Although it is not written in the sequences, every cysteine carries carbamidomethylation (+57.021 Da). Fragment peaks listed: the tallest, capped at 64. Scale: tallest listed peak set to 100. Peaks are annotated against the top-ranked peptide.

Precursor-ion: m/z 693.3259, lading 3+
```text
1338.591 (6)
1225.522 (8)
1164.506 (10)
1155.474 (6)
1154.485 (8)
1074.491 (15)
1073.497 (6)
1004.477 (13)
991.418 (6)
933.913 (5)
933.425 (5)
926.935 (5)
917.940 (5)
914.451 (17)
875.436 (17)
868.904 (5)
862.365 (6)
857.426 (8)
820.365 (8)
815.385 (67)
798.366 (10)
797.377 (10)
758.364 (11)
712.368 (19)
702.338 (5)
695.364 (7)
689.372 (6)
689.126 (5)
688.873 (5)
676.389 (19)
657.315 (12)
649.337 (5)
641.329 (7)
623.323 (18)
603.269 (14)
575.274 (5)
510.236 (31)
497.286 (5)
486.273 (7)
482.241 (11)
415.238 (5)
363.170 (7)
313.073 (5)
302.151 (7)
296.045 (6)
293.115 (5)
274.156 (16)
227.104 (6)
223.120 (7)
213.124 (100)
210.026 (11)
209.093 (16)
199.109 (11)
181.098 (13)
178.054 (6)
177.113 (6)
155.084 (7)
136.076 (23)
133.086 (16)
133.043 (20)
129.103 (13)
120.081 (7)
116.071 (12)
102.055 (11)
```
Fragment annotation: a1 (102.055), y1 (116.071), imm(F) (120.081), imm(C(cam)) (133.043), imm(Y) (136.076), a2 (199.109), b2-H2O (209.093), y2 (213.124), b2 (227.104), internal YE (293.115), internal PGF (302.151), b4-H2O (363.170), internal PGFL (415.238), internal PGFLA (486.273), y4 (497.286), b5-H2O (510.236), b6-H2O (623.323), b6 (641.329), internal PGFLAY (649.337), y5 (657.315), b7 (712.368), y6 (758.364), y7-H2O (797.377), y7-NH3 (798.366), y7 (815.385), b8-H2O (857.426), y15-H2O++ (868.904), b8 (875.436), y8 (914.451), b16++ (933.425), b9 (1004.477), y9 (1074.491), b10 (1164.506)
ID: EPPGFLAYECVGTCRQPP - firm
Modified residues: only the fixed ones | Calculated mass: 2076.9397 Da | Share of listed intensity explained: 67% | Cleavages seen: 12 of 17 | Species: Homo sapiens | Precursor neutral mass: 2076.956 Da

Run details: The sample is from Homo sapiens. Human ileum-derived organoids with doxycycline-inducible NEUROG3 were differentiated into enteroendocrine cells to study prohormone processing. CRISPR-Cas9 knockouts of hormone-processing proteases (PCSK1, PCSK2, PCSK1/PCSK2, CPE, CPB1 and others) were compared with parental and wild-type sibling clones by peptidomics of intracellular lysates and stimulated secretomes, in technical triplicates. Experimental condition: genotype: wild type. Sample preparation did not include digestion with a protease. The data come from Orbitrap Exploris 480.